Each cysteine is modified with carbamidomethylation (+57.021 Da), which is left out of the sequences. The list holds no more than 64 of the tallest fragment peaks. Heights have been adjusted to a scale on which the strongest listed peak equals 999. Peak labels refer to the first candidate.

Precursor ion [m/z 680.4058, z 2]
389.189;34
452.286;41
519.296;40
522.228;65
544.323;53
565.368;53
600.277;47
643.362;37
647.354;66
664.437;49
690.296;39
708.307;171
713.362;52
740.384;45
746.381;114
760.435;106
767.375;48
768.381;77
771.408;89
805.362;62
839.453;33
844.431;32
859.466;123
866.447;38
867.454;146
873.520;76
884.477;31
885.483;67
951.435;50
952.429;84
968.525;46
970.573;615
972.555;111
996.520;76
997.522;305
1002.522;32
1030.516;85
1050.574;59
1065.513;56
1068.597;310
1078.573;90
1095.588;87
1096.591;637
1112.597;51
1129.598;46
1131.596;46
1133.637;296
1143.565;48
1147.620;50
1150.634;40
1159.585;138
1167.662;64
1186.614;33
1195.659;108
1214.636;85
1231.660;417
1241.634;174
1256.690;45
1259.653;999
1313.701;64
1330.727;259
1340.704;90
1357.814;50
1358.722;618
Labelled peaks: y4+ at 519.296 | y5+ at 647.354 | y6+ at 760.435 | y7+ at 873.520 | y8+ at 970.573 | y9+ at 1133.637 | y3-NH3+ at 389.189
Proposed peptides: {"LLYPLLQIVCK": 0.99}
Modifications: only the fixed ones
Calculated mass: 1358.7996 Da
Precursor mass error: -1.9 ppm
Explained intensity: 15%
Backbone bonds with an ion: 6 of 10
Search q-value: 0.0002
Protein: Importin-4 (Ipo4, Q8VI75)
Residues: 391-401
Measured neutral mass: 1358.797 Da
Residues whose order the peaks leave open: I8-K11

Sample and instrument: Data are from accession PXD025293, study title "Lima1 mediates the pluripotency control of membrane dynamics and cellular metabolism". The biological source of the sample is Mus musculus. Sample conditions: treatment: proximity-dependent biotinylation of Lima1 interactors; extract: anti-biotin antibody enrichment of biotinylated peptides. Peptides were generated by digestion with trypsin. The mass spectrometer used for acquisition was timsTOF Pro. Peaks come from MaxQuant's processed lists, in which most multiply charged fragments are given as 1+.